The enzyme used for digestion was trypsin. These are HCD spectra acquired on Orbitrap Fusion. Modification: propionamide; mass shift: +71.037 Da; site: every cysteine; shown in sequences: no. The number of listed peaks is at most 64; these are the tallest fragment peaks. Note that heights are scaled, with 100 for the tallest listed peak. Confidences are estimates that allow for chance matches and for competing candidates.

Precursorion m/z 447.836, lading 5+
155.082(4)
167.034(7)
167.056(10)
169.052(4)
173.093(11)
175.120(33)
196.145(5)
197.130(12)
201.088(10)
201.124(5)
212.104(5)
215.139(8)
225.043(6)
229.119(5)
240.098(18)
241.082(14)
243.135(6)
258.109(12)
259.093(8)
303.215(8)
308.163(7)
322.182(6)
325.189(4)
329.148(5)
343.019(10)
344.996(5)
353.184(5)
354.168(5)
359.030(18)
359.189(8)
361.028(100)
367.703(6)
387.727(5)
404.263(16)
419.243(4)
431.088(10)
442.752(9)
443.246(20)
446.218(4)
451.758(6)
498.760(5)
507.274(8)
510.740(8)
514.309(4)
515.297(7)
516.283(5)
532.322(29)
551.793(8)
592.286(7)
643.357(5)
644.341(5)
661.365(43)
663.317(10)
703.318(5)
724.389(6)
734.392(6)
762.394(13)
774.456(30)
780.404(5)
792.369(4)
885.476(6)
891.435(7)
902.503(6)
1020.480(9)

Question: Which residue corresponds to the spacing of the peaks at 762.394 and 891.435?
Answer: Observed 129.041, residue mass 129.043, matched to glutamate (E).

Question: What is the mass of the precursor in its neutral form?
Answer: Multiplying (m/z − 1.00728) by 5 gives a neutral mass of 2234.144 Da.

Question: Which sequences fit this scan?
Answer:
1. (-17.03)-QKHSQAVEELAEQLEQTKR (very high, 99%)

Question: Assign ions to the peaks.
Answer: 175.120: y1; 303.215: y2; 404.263: y3; 532.322: y4; 661.365: y5; 774.456: y6; 387.727: y6(2+); 902.503: y7; 451.758: y7(2+); 516.283: y8(2+); 551.793: y9(2+); 592.286: b5; 663.317: b6; 762.394: b7; 891.435: b8; 446.218: b8(2+); 1020.480: b9; 510.740: b9(2+); 514.309: y4-H2O; 515.297: y4-NH3; 643.357: y5-H2O; 644.341: y5-NH3; 322.182: y5-H2O(2+); 885.476: y7-NH3; 442.752: y7-H2O(2+); 443.246: y7-NH3(2+); 507.274: y8-H2O(2+); 359.189: b3-H2O; 734.392: a7; 173.093: int AE-CO; 201.088: int AE; 201.124: int VE-CO; 215.139: int EL-CO; 229.119: int VE; 240.098: int EQ-H2O; 241.082: int EE-H2O; 243.135: int EL; 258.109: int EQ; 259.093: int EE; 329.148: int AEQ